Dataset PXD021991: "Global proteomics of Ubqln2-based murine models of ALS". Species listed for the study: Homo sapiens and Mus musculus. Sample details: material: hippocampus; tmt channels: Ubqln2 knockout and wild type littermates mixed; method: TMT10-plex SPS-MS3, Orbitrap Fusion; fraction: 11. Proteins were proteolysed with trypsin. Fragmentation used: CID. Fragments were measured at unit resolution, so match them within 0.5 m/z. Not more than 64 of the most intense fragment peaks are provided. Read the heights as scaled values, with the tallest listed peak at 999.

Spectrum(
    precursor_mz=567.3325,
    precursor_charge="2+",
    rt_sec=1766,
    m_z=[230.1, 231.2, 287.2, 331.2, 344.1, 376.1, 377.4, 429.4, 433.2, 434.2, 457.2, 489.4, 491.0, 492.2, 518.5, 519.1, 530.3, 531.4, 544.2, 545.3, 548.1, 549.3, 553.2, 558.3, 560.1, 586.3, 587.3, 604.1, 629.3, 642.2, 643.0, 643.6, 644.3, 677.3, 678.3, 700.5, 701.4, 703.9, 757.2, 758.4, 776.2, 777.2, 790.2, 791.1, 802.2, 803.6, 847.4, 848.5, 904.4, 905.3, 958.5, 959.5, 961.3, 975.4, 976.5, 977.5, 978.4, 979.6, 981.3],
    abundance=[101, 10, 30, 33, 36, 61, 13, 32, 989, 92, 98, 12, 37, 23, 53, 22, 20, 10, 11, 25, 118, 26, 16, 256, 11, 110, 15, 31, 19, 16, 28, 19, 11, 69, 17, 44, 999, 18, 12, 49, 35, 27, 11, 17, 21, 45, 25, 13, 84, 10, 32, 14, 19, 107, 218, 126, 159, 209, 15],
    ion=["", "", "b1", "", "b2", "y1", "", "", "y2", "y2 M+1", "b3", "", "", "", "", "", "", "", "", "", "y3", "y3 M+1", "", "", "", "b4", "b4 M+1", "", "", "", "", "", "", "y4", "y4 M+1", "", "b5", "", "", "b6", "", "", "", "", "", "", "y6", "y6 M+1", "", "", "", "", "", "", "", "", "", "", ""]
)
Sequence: [TMT6plex]-GGLEDGK[TMT6plex] (near certain, 99%)
PTMs: a TMT 6/10/11-plex tag on the N-terminus and a TMT 6/10/11-plex tag on K7
Error: +0.9 ppm
Share of listed intensity explained: 58%
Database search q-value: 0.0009
Organism: Mus musculus
Residues the ladder does not order: none